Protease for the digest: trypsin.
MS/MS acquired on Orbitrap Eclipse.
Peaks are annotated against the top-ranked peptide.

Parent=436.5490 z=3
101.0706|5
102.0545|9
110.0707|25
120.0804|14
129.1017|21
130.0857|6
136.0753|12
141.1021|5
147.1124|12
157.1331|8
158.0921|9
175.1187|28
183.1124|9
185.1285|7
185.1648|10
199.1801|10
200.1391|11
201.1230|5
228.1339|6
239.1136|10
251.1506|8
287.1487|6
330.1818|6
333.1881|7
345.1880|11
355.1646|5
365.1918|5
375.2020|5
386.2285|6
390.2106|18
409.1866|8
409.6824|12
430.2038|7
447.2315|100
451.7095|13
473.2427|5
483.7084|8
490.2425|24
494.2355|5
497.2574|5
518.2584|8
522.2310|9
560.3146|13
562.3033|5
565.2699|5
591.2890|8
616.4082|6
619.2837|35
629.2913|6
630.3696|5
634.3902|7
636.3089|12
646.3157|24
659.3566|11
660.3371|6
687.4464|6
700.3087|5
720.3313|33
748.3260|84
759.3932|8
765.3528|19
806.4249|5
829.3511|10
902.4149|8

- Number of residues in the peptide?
  The peptide has 12 residues.

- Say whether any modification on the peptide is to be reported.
  Nope.

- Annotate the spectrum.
  102.0545 → E immonium
120.0804 → F immonium
158.0921 → y1-NH3
175.1187 → y1
228.1339 → int. IGG
287.1487 → b2-NH3
333.1881 → y3
390.2106 → y4
430.2038 → y5-NH3
447.2315 → y5
490.2425 → b4
560.3146 → y6
591.2890 → a5
619.2837 → b5
720.3313 → a6
748.3260 → b6

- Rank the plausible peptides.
  #1 FRADEEIGGGTR, probability 99%

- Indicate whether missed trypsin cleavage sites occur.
  1 missed: after R2.